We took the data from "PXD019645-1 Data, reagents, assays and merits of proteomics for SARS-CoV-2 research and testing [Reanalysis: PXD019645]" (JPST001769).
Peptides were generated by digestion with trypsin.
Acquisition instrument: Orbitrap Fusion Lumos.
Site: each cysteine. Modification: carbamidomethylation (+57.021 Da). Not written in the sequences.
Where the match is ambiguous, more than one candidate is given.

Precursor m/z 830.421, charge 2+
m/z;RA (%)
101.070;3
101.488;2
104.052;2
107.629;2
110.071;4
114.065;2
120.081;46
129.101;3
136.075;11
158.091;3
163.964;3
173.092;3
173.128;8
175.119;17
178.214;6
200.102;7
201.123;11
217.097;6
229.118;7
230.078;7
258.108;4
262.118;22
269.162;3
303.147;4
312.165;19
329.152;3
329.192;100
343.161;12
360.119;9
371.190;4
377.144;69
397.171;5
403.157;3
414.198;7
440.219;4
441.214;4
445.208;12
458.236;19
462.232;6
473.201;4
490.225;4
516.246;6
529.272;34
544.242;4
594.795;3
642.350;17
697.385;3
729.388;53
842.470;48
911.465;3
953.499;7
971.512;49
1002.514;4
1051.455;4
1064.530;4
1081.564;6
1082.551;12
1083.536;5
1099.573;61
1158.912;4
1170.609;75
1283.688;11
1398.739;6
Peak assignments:
- 175.12: y1 +R
- 329.19: y3 +PG
- 458.24: y4 +E
- 529.27: y5 +A
- 642.35: y6 +I
- 729.39: y7 +S
- 842.47: y8 +L
- 971.51: y9 +E
- 1099.57: y10 +Q
- 1170.61: y11 +A
- 1283.69: y12 +L
- 262.12: b2 +FN
- 377.14: b3 +D
- 490.23: b4 +L
- 158.09: y1-NH3
- 312.17: y3-NH3
- 440.22: y4-H2O
- 953.50: y9-H2O
- 1081.56: y10-H2O
- 1082.55: y10-NH3
- 360.12: b3-NH3
- 473.20: b4-NH3
- 544.24: b5-NH3
- 462.23: a4
- 173.13: internal LS-CO
- 200.10: internal AQ
- 201.12: internal LS
- 229.12: internal DL
- 230.08: internal ND
- 258.11: internal QE
- 343.16: internal NDL
- 371.19: internal QEL
- 414.20: internal NDLA
- 101.07: imm Q
- 120.08: imm F
Hits: {"FNDLAQELSIAEPGR": 0.99}
Modifications: none
Monoisotopic mass: 1658.8264 Da
Residues the ladder does not order: F1-N2, P13-G14